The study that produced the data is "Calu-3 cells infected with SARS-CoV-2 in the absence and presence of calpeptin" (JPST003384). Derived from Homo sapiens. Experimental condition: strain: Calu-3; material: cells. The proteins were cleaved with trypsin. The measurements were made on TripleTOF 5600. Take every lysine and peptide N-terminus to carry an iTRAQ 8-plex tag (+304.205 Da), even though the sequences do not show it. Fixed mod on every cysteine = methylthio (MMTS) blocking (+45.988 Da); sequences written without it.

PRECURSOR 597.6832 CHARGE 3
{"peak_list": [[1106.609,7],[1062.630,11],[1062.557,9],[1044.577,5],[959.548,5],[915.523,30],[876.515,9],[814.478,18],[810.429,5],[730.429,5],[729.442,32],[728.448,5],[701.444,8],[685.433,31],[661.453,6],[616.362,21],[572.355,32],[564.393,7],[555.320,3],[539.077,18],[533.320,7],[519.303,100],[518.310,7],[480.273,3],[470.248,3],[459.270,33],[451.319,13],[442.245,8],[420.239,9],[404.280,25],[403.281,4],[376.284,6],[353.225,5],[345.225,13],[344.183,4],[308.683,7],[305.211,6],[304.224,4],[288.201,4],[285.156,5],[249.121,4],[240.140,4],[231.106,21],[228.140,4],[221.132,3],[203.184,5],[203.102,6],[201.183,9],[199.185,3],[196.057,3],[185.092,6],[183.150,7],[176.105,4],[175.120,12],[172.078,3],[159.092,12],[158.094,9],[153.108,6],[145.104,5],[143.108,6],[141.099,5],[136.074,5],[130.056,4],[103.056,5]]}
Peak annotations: 175.120: y1; 288.201: y2; 345.225: y3; 459.270: y4; 572.355: y5; 685.433: y6; 814.478: y7; 915.523: y8; 404.280: b1; 519.303: b2; 616.362: b3; 729.442: b4; 876.515: b5; 1106.609: b7; 158.094: y1-NH3; 442.245: y4-NH3; 555.320: y5-NH3; 1044.577: y9-H2O; 959.548: b6-H2O; 376.284: a1; 249.121: int(FT); 285.156: int(LNG); 344.183: int(TEL); 305.211: whole tag
Candidate: VDPLFTELLNGIR
Certainty: almost certain, 99%
Also possible: none close
Intensity explained: 62%; Bond coverage: 12 of 12; Protein match: Stalled ribosome sensor GCN1 (GCN1, Q92616); Position in protein: 2381-2393; Measured neutral mass: 1790.028 Da; Residues the ladder does not order: none